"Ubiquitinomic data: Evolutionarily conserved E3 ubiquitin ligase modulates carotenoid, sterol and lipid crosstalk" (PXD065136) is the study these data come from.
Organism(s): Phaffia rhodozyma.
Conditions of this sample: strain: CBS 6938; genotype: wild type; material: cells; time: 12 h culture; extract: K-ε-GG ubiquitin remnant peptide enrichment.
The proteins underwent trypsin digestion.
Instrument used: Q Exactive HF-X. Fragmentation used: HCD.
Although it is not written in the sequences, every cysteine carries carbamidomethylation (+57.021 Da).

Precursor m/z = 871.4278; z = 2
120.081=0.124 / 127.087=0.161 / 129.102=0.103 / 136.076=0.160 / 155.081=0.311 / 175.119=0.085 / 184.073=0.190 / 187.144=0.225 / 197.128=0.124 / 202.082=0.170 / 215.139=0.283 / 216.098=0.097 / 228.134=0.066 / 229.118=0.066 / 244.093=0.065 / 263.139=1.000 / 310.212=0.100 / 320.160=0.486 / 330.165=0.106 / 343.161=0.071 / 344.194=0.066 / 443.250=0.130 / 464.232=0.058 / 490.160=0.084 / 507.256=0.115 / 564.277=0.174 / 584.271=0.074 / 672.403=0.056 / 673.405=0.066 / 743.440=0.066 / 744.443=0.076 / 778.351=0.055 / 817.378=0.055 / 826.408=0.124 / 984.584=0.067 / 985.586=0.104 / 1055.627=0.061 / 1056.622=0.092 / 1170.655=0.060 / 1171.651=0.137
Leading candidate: LTIDMNEVK(+114.04)TYGPF (firm)
Molecular formula: C78H120N18O25S
Matched intensity: 74%
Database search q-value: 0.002
Order taken from the database: L1-T2, I3-D4, M5-E7, T10-Y11, P13-F14
Fragment annotation: 120.081 [Imm-F], 127.087 [GP-CO internal], 136.076 [Imm-Y], 155.081 [GP internal], 187.144 [a2], 197.128 [b2-H2O], 215.139 [b2], 216.098 [NE-CO internal], 229.118 [ID internal], 244.093 [NE internal], 263.139 [y2], 310.212 [b3-H2O], 320.160 [y3], 330.165 [TID internal], 343.161 [NEV internal], 344.194 [K(+114.04)T internal], 443.250 [b4], 490.160 [DMNE internal], 507.256 [K(+114.04)TY internal], 564.277 [K(+114.04)TYG internal], 584.271 [y5], 817.378 [b7], 826.408 [y6]